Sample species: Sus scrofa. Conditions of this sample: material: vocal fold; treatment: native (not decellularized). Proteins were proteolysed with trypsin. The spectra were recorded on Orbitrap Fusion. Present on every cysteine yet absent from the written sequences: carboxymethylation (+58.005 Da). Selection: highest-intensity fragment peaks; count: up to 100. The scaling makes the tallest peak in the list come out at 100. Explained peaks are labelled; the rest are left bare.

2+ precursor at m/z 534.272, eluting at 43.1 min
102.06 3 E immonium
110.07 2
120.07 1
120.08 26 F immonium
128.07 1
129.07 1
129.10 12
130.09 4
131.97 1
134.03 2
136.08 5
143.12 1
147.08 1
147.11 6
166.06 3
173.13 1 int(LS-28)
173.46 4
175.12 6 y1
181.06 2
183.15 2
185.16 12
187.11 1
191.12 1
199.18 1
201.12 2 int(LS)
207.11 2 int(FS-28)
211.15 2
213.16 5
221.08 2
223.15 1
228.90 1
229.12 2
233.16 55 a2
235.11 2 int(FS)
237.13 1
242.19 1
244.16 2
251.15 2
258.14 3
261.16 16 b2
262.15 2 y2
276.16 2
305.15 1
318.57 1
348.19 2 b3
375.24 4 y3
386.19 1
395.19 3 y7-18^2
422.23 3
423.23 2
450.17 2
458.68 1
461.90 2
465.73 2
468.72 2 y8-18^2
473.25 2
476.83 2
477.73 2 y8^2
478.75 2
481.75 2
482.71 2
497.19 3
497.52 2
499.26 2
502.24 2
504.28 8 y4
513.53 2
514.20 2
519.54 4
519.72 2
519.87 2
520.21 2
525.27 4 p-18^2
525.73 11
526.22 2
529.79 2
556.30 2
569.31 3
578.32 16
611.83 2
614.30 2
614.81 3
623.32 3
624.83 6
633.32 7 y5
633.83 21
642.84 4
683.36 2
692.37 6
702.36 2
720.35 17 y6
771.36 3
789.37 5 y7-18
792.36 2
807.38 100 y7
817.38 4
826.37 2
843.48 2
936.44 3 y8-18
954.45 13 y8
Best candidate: LFSSEELSR (confidence 0.99)
Modifications: none | Chemical formula: C46H74N12O17 | Matched intensity: 55% | Neutral mass: 1066.529 Da | Stretches of unproven order: none